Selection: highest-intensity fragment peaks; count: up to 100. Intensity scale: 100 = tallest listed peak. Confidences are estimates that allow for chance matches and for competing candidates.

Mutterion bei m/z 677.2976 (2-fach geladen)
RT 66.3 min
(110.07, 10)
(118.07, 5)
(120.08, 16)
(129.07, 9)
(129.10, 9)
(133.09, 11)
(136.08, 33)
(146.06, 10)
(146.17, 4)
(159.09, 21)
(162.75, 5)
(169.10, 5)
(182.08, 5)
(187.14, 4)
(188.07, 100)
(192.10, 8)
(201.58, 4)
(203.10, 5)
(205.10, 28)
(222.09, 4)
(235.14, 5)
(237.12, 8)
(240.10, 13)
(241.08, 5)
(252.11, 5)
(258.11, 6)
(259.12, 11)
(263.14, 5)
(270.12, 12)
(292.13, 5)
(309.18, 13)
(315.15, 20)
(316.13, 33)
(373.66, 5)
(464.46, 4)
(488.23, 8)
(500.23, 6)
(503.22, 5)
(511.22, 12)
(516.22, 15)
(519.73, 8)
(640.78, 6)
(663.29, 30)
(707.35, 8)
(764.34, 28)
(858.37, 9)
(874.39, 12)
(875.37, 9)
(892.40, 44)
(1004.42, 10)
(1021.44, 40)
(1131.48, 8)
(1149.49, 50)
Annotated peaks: y1 +W 205.10; b4 516.22; b5 +F 663.29; b6 +T 764.34; b7 +Q 892.40; b8 +E 1021.44; b8^2 511.22; b9 +Q 1149.49; y2-H2O 315.15; y2-NH3 316.13; b6-H2O^2 373.66; b7-H2O 874.39; b7-NH3 875.37; b8-NH3 1004.42; b9-H2O 1131.48; a2 237.12; a4 488.23; int(QE-H2O) 240.10; int(NH) 252.11; int(QE) 258.11; int(TNHF) 500.23; H immonium 110.07; F immonium 120.08; Y immonium 136.08; W immonium 159.09
Possible sequences: {"YTNHFTQEQW": "confident, 99%"}
Molecular formula: C62H80N16O19
Calculated mass: 1352.5786 Da
Error: +1.5 ppm
Share of listed intensity explained: 62%
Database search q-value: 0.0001
Protein match: Rho GTPase-activating protein 27 (ARHGAP27, Q6ZUM4)
Taxon: Homo sapiens

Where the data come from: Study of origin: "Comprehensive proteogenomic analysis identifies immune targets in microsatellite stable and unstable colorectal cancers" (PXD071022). Taxonomy: Homo sapiens. Recorded for this sample: material: primary tumor tissue (colon); clinical group: colorectal adenocarcinoma; extract: HLA class I peptides (W6/32 immunoprecipitation). There was no protease digestion in this experiment. Acquisition instrument: Orbitrap Ascend.